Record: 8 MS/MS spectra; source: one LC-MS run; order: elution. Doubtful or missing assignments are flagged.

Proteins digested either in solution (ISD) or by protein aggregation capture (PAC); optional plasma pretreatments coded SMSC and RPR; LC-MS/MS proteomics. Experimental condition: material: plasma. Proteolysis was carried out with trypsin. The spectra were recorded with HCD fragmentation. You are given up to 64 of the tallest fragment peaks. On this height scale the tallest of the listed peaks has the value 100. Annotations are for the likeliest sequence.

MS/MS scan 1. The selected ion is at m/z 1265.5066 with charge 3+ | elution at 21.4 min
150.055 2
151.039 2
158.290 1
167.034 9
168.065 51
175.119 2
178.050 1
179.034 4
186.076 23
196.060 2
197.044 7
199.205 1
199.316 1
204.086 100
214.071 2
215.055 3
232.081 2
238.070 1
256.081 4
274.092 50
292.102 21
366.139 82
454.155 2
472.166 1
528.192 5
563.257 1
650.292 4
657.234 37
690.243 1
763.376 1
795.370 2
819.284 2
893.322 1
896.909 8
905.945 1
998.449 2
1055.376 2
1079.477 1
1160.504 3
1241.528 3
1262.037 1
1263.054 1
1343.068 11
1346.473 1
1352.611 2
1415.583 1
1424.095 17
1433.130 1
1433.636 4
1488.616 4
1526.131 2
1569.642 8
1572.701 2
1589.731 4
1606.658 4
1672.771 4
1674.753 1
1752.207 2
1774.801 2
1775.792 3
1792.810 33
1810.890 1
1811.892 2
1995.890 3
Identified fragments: 175.119 y1 +R, 563.257 y4 +C[Carbamidomethyl]VE, 650.292 y5 +S, 763.376 y6 +I, 168.065 HexNAc-2H2O, 186.076 HexNAc-H2O, 204.086 HexNAc, 274.092 NeuAc-H2O, 292.102 NeuAc, 366.139 HexHexNAc, 528.192 Hex2HexNAc, 657.234 HexHexNAcNeuAc, 795.370 Y0^2, 896.909 Y1^2, 998.449 Y2^2, 1079.477 Y3^2, 1160.504 Y4^2, 1241.528 Y5^2, 1589.731 Y0, 1792.810 Y1, 1995.890 Y2
Matches:
1. LQNNENN[Glycan:HexNAc4Hex5NeuAc2]ISC[Carbamidomethyl]VER, probability 90%
Backbone bonds with an ion: 4 of 12; Precursor neutral mass: 3793.498 Da

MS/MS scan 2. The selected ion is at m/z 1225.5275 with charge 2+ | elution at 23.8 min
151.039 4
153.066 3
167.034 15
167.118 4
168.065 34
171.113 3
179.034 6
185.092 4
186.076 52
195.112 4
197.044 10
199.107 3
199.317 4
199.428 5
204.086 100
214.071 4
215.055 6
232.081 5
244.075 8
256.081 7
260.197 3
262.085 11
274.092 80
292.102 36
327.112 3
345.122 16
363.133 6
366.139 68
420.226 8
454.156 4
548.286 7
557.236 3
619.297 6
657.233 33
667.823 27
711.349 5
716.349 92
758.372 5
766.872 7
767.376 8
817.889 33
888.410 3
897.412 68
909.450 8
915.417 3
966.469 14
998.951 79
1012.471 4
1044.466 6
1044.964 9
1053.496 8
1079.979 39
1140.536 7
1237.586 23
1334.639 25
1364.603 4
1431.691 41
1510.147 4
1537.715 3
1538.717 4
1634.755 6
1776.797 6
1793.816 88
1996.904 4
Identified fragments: 260.197 y2 +LK, 420.226 y3 +C[Carbamidomethyl], 548.286 y4 +Q, 711.349 y5 +Y, 909.450 y7 +PT, 966.469 y8 +G, 1053.496 y9 +S, 1140.536 y10 +S, 1237.586 y11 +P, 619.297 y11^2, 1334.639 y12 +P, 667.823 y12^2, 1431.691 y13 +P, 716.349 y13^2, 766.872 y14^2 +T, 262.085 b2 +C[Carbamidomethyl]T, 363.133 b3 +T, 557.236 b5 +PP, 244.075 b2-18, 345.122 b3-18, 168.065 HexNAc-2H2O, 186.076 HexNAc-H2O, 204.086 HexNAc, 274.092 NeuAc-H2O, 292.102 NeuAc, 366.139 HexHexNAc, 657.233 HexHexNAcNeuAc, 897.412 Y0^2, 998.951 Y1^2, 1793.816 Y0, 1996.904 Y1, 167.118 int PP-28, 171.113 int TP-28, 185.092 int PS, 195.112 int PP, 199.107 int TP, 767.376 y14^2+i
Matches:
1. C[Carbamidomethyl]TTPPPSSGPTYQC[Carbamidomethyl]LK, carrying O-linked sugar of composition HexNAc1Hex1NeuAc1 (+656.228 Da) at an undetermined site, probability 90%
Precursor neutral mass: 2449.040 Da

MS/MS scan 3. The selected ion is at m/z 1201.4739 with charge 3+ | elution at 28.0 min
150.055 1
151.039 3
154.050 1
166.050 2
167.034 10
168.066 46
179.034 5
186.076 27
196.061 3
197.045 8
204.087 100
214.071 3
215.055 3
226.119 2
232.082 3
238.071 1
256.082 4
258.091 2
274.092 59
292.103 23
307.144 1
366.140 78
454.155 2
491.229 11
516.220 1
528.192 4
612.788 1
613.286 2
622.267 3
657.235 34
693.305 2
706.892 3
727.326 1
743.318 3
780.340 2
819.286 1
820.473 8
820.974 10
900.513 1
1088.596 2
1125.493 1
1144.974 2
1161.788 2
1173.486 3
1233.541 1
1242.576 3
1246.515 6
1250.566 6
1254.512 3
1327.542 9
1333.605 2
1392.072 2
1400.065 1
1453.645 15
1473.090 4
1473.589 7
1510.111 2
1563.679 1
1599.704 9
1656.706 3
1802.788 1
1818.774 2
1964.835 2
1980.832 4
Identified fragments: 307.144 y2 +C[Carbamidomethyl]K, 491.229 y4 +PS, 622.267 y5 +M, 693.305 y6 +A, 780.340 y7 +S, 743.318 b7-17, 168.066 HexNAc-2H2O, 186.076 HexNAc-H2O, 204.087 HexNAc, 274.092 NeuAc-H2O, 292.103 NeuAc, 366.140 HexHexNAc, 528.192 Hex2HexNAc, 657.235 HexHexNAcNeuAc, 727.326 Y1^2, 1250.566 Y0, 1453.645 Y1, 1599.704 Y1+Fuc, 1656.706 Y2, 1802.788 Y2+Fuc, 1818.774 Y3, 1980.832 Y4
Matches:
1. LGN[Glycan:HexNAc4Hex5Fuc1NeuAc2]WSAMPSC[Carbamidomethyl]K picked at isotope +1, probability 90%
Backbone bonds with an ion: 5 of 10; Precursor neutral mass: 3601.400 Da (M+1 peak)

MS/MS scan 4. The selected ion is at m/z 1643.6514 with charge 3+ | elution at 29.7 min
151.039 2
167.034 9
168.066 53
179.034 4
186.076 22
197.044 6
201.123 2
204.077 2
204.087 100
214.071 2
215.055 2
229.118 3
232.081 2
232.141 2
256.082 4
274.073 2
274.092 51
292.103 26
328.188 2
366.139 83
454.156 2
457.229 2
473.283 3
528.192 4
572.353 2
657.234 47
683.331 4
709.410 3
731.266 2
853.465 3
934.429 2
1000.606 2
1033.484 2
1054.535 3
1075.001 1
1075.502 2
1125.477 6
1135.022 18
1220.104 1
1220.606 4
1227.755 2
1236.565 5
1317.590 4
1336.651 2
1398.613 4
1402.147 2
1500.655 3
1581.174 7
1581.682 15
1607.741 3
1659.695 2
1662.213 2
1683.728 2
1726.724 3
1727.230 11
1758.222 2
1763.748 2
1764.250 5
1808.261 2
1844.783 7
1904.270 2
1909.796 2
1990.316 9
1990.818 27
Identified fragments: no ion series assigned
Matches: no reliable match
Precursor neutral mass: 4927.932 Da

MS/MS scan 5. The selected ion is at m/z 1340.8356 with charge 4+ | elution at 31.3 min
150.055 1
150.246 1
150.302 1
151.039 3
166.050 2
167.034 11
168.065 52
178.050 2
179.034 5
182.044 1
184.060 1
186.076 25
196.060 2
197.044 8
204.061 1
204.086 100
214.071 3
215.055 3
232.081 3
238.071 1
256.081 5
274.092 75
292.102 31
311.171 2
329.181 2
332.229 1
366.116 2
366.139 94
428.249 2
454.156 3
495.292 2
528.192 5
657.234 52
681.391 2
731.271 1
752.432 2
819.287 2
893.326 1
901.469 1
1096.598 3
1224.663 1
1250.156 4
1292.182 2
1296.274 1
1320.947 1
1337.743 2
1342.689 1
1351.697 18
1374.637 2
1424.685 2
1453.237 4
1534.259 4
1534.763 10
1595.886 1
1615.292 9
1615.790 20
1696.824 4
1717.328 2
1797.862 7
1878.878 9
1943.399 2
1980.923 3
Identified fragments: 332.229 y3 +KGK, 495.292 y4 +Y, 681.391 y6 +SV, 752.432 y7 +A, 1096.598 y11, 1224.663 y12 +Q, 1337.743 y13 +L, 329.181 b3 +VTQ, 428.249 b4 +V, 311.171 b3-18, 168.065 HexNAc-2H2O, 186.076 HexNAc-H2O, 204.086 HexNAc, 274.092 NeuAc-H2O, 292.102 NeuAc, 366.139 HexHexNAc, 528.192 Hex2HexNAc, 657.234 HexHexNAcNeuAc, 901.469 Y1^3, 1250.156 Y0^2, 1351.697 Y1^2, 1453.237 Y2^2, 1534.259 Y3^2, 1615.292 Y4^2, 1534.763 Y3^2+i, 1615.790 Y4^2+i
Matches:
1. VTQVYAEN[Glycan:HexNAc5Hex6NeuAc3]GTVLQGSTVASVYKGK, probability 90%
Backbone bonds with an ion: 9 of 23; Precursor neutral mass: 5359.313 Da

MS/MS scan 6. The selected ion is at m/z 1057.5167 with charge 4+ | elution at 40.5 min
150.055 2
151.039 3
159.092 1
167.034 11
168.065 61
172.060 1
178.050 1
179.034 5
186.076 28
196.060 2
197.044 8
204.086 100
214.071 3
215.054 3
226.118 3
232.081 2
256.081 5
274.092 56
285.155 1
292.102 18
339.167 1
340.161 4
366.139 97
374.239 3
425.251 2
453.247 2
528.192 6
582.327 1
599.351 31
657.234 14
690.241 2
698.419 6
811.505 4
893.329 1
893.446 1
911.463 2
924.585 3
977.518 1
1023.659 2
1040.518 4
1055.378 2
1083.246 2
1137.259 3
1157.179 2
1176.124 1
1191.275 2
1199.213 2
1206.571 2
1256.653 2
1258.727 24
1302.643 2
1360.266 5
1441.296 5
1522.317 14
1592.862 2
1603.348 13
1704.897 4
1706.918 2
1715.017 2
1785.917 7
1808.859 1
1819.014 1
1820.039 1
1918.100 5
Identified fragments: 374.239 y3 +NLK, 599.351 y5 +PQ, 698.419 y6 +V, 811.505 y7 +L, 924.585 y8 +I, 1023.659 y9 +V, 285.155 b3 +VGQ, 977.518 b9, 1715.017 b16, 582.327 y5-17, 168.065 HexNAc-2H2O, 186.076 HexNAc-H2O, 204.086 HexNAc, 274.092 NeuAc-H2O, 292.102 NeuAc, 366.139 HexHexNAc, 528.192 Hex2HexNAc, 657.234 HexHexNAcNeuAc, 1157.179 Y0^2, 1258.727 Y1^2, 1360.266 Y2^2, 1441.296 Y3^2, 1522.317 Y4^2, 1603.348 Y5^2, 226.118 int PQ, 340.161 int PQN, 453.247 int PQNL
Matches:
1. VGQLQLSHN[Glycan:HexNAc4Hex5NeuAc1]LSLVILVPQNLK, probability 90%
Backbone bonds with an ion: 8 of 20; Precursor neutral mass: 4226.038 Da

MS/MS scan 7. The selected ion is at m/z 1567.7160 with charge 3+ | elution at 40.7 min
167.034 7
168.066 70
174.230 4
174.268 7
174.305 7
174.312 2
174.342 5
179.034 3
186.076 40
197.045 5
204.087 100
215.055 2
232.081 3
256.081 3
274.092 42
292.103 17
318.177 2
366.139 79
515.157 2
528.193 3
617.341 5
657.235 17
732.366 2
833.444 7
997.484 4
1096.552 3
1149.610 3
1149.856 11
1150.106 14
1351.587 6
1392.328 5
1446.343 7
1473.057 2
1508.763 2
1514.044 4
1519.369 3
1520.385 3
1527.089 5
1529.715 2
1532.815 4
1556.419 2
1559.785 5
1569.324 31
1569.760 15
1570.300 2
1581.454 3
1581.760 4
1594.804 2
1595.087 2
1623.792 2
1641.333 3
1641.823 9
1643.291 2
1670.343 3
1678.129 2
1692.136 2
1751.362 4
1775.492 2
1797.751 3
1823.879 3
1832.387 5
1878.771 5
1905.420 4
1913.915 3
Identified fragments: no ion series assigned
Matches: no reliable match
Precursor neutral mass: 4700.126 Da

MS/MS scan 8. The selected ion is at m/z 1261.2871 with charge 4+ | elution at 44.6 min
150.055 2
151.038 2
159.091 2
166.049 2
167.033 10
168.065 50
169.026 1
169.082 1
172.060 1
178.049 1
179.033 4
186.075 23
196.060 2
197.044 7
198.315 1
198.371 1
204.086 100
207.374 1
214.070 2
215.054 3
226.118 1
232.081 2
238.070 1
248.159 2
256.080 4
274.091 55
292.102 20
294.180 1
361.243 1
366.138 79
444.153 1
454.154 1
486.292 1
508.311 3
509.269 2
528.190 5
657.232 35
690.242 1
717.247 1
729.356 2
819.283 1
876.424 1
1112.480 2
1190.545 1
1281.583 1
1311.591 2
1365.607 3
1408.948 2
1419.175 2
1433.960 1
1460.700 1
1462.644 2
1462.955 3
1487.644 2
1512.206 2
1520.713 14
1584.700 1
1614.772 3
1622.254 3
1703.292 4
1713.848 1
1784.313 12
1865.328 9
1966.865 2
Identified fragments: 248.159 y2 +TK, 361.243 y3 +L, 508.311 y4 +F, 1614.772 y13, 1713.848 y14 +V, 1460.700 y12-17, 168.065 HexNAc-2H2O, 186.075 HexNAc-H2O, 204.086 HexNAc, 274.091 NeuAc-H2O, 292.102 NeuAc, 366.138 HexHexNAc, 528.190 Hex2HexNAc, 657.232 HexHexNAcNeuAc, 1419.175 Y0^2, 1520.713 Y1^2, 1622.254 Y2^2, 1703.292 Y3^2, 1784.313 Y4^2, 1865.328 Y5^2, 159.091 W immonium
Matches:
1. WN[Glycan:HexNAc4Hex5NeuAc2]ITMESYVVHTNYDEYAIFLTK, probability 90%
Backbone bonds with an ion: 5 of 22; Precursor neutral mass: 5041.119 Da